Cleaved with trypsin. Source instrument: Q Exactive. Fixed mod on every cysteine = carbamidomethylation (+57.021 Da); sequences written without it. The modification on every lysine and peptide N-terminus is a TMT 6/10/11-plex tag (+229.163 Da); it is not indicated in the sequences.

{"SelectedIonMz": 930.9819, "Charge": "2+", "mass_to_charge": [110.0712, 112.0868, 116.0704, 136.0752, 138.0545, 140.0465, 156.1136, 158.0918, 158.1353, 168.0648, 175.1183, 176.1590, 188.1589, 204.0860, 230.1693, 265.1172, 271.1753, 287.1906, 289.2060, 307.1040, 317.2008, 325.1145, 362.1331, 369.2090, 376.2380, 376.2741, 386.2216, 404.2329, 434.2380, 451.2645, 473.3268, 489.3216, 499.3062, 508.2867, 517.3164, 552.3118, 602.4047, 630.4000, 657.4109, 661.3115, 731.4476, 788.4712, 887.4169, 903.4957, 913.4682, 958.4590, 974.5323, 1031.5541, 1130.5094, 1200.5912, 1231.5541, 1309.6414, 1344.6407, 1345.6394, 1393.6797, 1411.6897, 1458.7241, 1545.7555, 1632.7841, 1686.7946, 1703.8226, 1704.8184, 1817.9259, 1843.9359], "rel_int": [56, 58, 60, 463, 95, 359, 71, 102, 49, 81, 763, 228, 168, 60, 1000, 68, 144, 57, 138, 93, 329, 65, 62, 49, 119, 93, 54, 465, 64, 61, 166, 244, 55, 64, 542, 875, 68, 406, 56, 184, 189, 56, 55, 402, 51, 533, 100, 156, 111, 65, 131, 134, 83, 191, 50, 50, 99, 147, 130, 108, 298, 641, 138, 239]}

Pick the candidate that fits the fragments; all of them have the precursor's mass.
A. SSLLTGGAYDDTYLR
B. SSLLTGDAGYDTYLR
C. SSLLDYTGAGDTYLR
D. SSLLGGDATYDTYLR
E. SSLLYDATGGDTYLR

B = SSLLTGDAGYDTYLR.

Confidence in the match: confident
Ions assigned: 230.1693 [intact tag], 552.3118 [y4], 175.1183 [y1], 517.3164 [b3], 958.4590 [y8], 404.2329 [b2], 136.0752 [imm. Y], 630.4000 [b4], 903.4957 [b7], 317.2008 [b1], 489.3216 [a3], 731.4476 [b5], 1031.5541 [b9], 271.1753 [y2-NH3], 289.2060 [a1], 1309.6414 [b11], 1231.5541 [y11], 376.2380 [a2], 1130.5094 [y10], 158.0918 [y1-NH3], 974.5323 [b8], 1344.6407 [y12], 265.1172 [int(TY)], 602.4047 [a4], 434.2380 [y3-NH3], 451.2645 [y3], 112.0868 [imm. R-NH3], 788.4712 [b6], 499.3062 [b3-H2O], 887.4169 [y7], 386.2216 [b2-H2O]